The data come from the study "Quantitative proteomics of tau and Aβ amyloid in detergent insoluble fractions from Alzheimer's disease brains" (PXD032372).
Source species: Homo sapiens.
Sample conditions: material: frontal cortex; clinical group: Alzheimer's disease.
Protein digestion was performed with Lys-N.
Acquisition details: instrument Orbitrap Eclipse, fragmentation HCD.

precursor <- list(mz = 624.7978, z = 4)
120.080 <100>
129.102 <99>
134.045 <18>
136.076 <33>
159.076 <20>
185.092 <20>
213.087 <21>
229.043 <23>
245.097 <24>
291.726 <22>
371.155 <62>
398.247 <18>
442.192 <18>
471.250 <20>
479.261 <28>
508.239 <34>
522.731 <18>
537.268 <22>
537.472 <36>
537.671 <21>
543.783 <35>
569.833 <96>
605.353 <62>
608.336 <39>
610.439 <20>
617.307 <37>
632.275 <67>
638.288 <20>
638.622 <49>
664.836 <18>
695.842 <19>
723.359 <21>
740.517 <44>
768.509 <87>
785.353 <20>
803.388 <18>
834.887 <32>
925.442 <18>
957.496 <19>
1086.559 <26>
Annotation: 632.275 y11^2+ | 957.496 b8 | 479.261 b8^2+ | 1086.559 b9 | 543.783 b9^2+ | 617.307 b10^2+ | 723.359 b12^2+ | 120.080 Imm-F
Interpretation: KLRFPAEDEFPDLSAH(cam)NNHMA
ID confidence: 15%
Other possibilities: KLRFPAEDEFPDLSAHNNH(cam)MA (15%)
Neutral mass: 2495.162 Da